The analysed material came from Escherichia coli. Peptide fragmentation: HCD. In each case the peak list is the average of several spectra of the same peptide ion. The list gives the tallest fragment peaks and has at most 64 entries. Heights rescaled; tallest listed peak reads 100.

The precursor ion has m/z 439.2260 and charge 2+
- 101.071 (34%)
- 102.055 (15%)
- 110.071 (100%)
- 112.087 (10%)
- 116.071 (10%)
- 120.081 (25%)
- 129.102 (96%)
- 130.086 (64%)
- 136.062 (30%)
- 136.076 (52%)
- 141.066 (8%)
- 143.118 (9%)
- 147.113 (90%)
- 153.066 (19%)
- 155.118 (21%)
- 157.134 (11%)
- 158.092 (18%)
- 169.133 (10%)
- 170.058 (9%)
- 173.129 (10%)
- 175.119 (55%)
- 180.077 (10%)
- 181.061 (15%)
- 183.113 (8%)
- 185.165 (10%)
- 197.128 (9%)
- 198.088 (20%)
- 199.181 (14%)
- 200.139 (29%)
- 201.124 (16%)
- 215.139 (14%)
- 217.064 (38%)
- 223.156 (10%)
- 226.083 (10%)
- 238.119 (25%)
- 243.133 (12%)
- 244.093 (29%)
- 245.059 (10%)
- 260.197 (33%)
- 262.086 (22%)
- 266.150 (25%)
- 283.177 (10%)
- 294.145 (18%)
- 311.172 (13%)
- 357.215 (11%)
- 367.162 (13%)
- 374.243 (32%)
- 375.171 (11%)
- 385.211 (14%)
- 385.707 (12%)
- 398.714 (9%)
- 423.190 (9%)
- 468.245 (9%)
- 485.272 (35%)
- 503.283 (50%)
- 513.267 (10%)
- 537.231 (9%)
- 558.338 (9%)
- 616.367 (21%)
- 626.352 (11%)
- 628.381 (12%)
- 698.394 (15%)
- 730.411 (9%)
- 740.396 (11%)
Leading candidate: M[Oxidation]NIENLK [near certain, 99%]
Elemental formula: C36H64N10O13S; Bond coverage: 6 of 6; Protein match: Protein GnsB (gnsB, P77695); Residues: 1-7; Taxon: Escherichia coli
Fragment matches: y(1)+ (147.113); y(2)+ (260.197); y(3)+ (374.243); y(4)+ (503.283); y(5)+ (616.367); y(6)+ (730.411); b(2)+ (262.086); b(3)+ (375.171); y(1)-H2O+ (129.102); y(1)-NH3+ (130.086); y(3)-NH3+ (357.215); y(4)-H2O+ (485.272); b(2)-CH4SO+ (198.088); b(2)-NH3+ (245.059); b(3)-CH4SO+ (311.172); immonium E (102.055)